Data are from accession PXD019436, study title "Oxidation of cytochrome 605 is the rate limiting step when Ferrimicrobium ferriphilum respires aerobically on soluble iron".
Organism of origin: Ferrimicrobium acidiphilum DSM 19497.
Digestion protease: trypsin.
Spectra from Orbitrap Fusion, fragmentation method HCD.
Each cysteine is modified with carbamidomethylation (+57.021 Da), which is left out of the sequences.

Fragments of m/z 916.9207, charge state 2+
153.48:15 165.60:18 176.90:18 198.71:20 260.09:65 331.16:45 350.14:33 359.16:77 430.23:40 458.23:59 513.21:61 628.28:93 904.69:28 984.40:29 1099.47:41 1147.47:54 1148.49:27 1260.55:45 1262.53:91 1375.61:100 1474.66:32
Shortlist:
- SGDVVLYENDLPDHYP, probability 0.90
PTMs: none; Formula: C82H117N19O29; Monoisotopic mass: 1831.8265 Da; Error: +0.2 ppm; Intensity explained: 71%; Backbone bonds with an ion: 6 of 15; Species: Ferrimicrobium acidiphilum; Residues the ladder does not order: S1-D3, E8-L11, P12-P16
Fragment assignments: 628.28 y5; 1099.47 y9; 1262.53 y10; 1375.61 y11; 260.09 b3; 359.16 b4; 458.23 b5; 513.21 y4-H2O; 331.16 a4; 430.23 a5; 350.14 int(PDH)